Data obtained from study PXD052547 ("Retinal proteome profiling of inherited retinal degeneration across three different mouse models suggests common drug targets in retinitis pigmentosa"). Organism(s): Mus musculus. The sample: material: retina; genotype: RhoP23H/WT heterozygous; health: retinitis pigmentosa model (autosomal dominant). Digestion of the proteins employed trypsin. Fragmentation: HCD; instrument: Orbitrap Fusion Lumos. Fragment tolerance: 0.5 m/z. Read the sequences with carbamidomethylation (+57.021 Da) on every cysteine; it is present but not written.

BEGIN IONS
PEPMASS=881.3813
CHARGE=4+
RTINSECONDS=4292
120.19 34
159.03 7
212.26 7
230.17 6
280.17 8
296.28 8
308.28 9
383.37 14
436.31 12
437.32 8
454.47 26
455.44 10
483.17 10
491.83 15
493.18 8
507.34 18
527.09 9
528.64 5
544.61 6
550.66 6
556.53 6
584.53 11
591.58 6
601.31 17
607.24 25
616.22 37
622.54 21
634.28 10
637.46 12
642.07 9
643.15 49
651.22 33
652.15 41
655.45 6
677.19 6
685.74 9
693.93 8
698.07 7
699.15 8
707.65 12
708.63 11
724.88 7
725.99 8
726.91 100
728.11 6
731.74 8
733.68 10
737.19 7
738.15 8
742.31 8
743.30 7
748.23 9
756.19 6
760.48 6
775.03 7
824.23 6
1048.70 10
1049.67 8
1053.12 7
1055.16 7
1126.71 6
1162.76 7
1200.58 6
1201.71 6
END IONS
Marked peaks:
- y3 +TCR, 436.31
- y4 +A, 507.34
- y5 +D, 622.54
- y6 +D, 737.19
- y7 +S, 824.23
- y9^2 +TG, 491.83
- y11 +FA, 1200.58
- y19^2, 1055.16
- b2 +QT, 230.17
- b11^2, 616.22
- b12^2 +A, 651.22
- b2-H2O, 212.26
- b6-NH3, 655.45
- Imm-F, 120.19
- y11+i, 1201.71
Possible peptides:
1) QTFTGHESDINAICFFPN[Deamidated]GNAFATGSDDATCR, 60%
2) QTFTGHESDINAICFFPNGN[Deamidated]AFATGSDDATCR, 15%
3) QTFTGHESDIN[Deamidated]AICFFPNGNAFATGSDDATCR, 5%
These differ only in where the modification sits.